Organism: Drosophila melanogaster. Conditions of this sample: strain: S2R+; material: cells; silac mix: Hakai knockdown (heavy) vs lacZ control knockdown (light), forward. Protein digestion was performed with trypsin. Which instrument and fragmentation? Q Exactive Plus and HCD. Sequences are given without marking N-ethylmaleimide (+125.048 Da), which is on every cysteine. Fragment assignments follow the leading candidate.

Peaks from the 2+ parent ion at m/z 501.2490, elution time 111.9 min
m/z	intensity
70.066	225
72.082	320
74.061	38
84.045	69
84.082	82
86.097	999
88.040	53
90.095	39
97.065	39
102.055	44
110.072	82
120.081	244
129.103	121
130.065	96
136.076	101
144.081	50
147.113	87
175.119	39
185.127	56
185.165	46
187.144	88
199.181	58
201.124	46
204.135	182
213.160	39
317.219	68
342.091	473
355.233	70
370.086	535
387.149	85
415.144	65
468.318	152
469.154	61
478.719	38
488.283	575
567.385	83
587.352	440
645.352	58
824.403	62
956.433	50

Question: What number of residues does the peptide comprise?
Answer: The peptide has 8 residues.

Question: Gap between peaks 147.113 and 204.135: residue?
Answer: Gap: 57.022 | Match: glycine (G) | Residue mass: 57.021

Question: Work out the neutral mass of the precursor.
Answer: 1000.483 Da, calculated as (m/z − 1.00728) × 2.

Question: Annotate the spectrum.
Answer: immonium V (72.082), immonium K-NH3 (84.082), immonium L/I (86.097), y1-H2O (129.103), y1 (147.113), y2 (204.135), y3 (317.219), a2 (387.149), b2 (415.144), y5 (488.283), y6 (587.352)

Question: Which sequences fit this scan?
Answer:
1. CWVGNLGK 0.99